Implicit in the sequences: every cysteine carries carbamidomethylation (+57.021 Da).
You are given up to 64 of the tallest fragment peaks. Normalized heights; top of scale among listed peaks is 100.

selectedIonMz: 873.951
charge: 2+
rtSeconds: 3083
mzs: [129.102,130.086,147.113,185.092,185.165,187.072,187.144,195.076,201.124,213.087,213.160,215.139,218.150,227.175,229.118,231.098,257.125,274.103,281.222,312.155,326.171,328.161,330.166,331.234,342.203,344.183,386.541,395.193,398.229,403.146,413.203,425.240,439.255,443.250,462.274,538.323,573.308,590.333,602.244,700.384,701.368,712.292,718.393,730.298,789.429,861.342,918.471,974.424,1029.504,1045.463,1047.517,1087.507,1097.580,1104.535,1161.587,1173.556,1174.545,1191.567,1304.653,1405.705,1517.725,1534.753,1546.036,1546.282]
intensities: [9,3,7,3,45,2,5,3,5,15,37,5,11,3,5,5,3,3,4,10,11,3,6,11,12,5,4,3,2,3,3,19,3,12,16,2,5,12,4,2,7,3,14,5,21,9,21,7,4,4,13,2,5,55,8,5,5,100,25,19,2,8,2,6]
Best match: LVETLSGEEAQQMLAK [0.99]
Elemental formula: C74H127N19O27S
Calculated monoisotopic mass: 1745.8870 Da
Matched intensity: 88%
Bonds covered: 14 of 15
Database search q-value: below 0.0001
Source protein: Uncharacterized protein (FUT82_12870, A0A0B7GZW9)
Residues: 11-26
Peak identities: 1191.567 is y11 | 1104.535 is y10 | 185.165 is a2 | 213.160 is b2 | 1304.653 is y12 | 789.429 is y7 | 918.471 is y8 | 1405.705 is y13 | 425.240 is b4-H2O | 462.274 is y4 | 213.087 is int ET-H2O | 718.393 is y6 | 1047.517 is y9 | 443.250 is b4 | 590.333 is y5 | 342.203 is b3 | 218.150 is y2 | 326.171 is int ETL-H2O | 331.234 is y3 | 312.155 is int VET-H2O | 129.102 is y1-H2O | 1534.753 is y14 | 147.113 is y1 | 701.368 is y6-NH3 | 330.166 is int VET | 231.098 is int ET | 229.118 is int VE | 573.308 is y5-NH3 | 1174.545 is y11-NH3 | 215.139 is int TL | 201.124 is y2-NH3 | 1173.556 is y11-H2O | 187.144 is int TL-CO | 344.183 is int ETL | 1029.504 is b10 | 403.146 is int SGEE | 328.161 is int AQQ | 257.125 is int QQ | 274.103 is int SGE | 130.086 is y1-NH3 | 700.384 is b7 | 1087.507 is y10-NH3 | 538.323 is b5-H2O | 1517.725 is y14-NH3 | 187.072 is int GE

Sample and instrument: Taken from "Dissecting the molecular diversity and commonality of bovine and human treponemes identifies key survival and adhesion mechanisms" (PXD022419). Sample conditions: organism: Treponema phagedenis; material: cell pellet. The proteins were cleaved with trypsin. Which instrument? Q Exactive.